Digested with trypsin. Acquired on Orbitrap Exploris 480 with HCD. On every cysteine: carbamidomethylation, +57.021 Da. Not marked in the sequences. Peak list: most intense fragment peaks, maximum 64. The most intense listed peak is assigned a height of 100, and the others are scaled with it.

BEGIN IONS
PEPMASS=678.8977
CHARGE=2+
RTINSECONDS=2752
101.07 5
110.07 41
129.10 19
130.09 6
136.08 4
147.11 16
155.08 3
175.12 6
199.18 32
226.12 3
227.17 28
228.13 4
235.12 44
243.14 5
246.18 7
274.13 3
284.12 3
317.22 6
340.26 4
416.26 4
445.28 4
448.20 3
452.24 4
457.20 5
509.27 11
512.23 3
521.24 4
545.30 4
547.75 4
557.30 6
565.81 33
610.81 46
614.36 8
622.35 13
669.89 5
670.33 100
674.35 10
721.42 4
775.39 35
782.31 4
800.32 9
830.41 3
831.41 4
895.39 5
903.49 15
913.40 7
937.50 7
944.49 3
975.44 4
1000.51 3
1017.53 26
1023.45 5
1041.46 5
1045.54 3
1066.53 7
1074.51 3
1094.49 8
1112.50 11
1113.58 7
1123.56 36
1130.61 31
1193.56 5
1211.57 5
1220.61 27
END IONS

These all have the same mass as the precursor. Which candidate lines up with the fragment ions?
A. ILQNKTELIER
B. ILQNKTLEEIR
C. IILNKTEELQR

IILNKTEELQR, choice C. Totals of matched b and y ions: 5 for A, 5 for B and 14 for C.

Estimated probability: 99%
Identified fragments:
y(1)+	175.12
y(3)+	416.26
y(4)+	545.30
y(5)+	674.35
y(6)+	775.39
y(7)+	903.49
y(7)++	452.24
y(8)+	1017.53
y(8)++	509.27
y(9)+	1130.61
y(9)++	565.81
y(10)++	622.35
b(2)+	227.17
b(3)+	340.26
y(8)-NH3+	1000.51
y(9)-NH3+	1113.58
y(9)-NH3++	557.30
a(2)+	199.18
precursor-H2O++	669.89
imm Q	101.07
Likely interfering peptide: HPGESEYLQAVK (2+, m/z 679.34): y(1)+ 147.11, b(2)+ 235.12, y(2)+ 246.18, y(3)+ 317.22, y(4)+ 445.28, y(6)+ 721.42, b(7)+ 800.32, b(8)+ 913.40, y(8)+ 937.50, b(9)+ 1041.46, y(9)+ 1066.53, b(10)+ 1112.50, y(10)+ 1123.56, b(11)+ 1211.57, y(11)+ 1220.61